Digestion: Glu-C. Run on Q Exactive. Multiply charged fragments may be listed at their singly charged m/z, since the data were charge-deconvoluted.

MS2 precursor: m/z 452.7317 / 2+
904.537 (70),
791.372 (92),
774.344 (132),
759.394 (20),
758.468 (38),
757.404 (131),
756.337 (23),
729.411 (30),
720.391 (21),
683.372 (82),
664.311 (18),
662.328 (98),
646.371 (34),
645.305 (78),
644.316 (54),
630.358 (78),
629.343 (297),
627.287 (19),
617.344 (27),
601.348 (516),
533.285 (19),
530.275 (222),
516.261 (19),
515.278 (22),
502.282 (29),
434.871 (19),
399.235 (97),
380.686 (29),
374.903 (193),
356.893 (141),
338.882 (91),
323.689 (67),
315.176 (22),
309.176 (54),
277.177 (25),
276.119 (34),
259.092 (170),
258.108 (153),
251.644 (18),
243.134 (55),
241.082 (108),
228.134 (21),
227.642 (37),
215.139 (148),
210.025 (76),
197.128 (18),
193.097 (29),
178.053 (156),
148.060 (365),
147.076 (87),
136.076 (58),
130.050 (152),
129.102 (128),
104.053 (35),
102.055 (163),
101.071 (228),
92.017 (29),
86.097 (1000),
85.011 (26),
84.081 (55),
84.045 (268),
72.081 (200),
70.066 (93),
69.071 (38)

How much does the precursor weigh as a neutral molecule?
That works out to 903.449 Da: (m/z − 1.00728) × 2.

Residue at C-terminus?
Glutamate, written E.

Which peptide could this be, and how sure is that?
IERMVQE
Confidence: 99%

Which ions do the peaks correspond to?
148.060,y_1
276.119,y_2
662.328,y_5
791.372,y_6
243.134,b_2
399.235,b_3
530.275,b_4
629.343,b_5
315.176,b_5++
757.404,b_6
130.050,y_1-H2O
258.108,y_2-H2O
259.092,y_2-NH3
644.316,y_5-H2O
645.305,y_5-NH3
774.344,y_6-NH3
215.139,a_2
502.282,a_4
601.348,a_5
729.411,a_6
228.134,int(VQ)
515.278,int(RMVQ)
516.261,int(ERMV)
72.081,immonium V
84.045,immonium E-H2O
86.097,immonium L/I
101.071,immonium Q
102.055,immonium E
104.053,immonium M